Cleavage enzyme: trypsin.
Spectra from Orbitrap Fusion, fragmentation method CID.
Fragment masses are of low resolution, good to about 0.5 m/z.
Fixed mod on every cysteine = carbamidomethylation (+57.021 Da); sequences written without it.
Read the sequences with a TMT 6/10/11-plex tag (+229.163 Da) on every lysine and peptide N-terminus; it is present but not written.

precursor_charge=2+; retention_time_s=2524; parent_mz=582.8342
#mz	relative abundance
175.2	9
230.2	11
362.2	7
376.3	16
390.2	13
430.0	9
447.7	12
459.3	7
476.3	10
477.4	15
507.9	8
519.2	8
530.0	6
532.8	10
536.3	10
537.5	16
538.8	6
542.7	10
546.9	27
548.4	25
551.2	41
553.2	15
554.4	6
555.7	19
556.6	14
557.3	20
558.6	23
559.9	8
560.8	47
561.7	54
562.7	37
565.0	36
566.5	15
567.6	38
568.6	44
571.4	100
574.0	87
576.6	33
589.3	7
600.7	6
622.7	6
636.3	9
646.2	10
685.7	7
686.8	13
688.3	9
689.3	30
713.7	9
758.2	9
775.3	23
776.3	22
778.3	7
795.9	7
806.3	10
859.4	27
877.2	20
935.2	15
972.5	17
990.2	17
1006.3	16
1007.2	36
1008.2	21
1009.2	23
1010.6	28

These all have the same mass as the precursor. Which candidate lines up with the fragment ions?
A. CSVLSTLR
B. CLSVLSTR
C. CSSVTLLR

A = CSVLSTLR. The number of matched b and y ions is 12 for A, 6 for B and 7 for C.

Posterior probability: 99%
Matched peaks:
175.2,y_1 +R
476.3,y_4 +STL
589.3,y_5 +L
688.3,y_6 +V
775.3,y_7 +S
390.2,b_1 +C
689.3,b_4 +SVL
877.2,b_6 +ST
990.2,b_7 +L
859.4,b_6-H2O
972.5,b_7-H2O
362.2,a_1
758.2,b_5-H2O or y_7-NH3
574.0,parent-H2O^2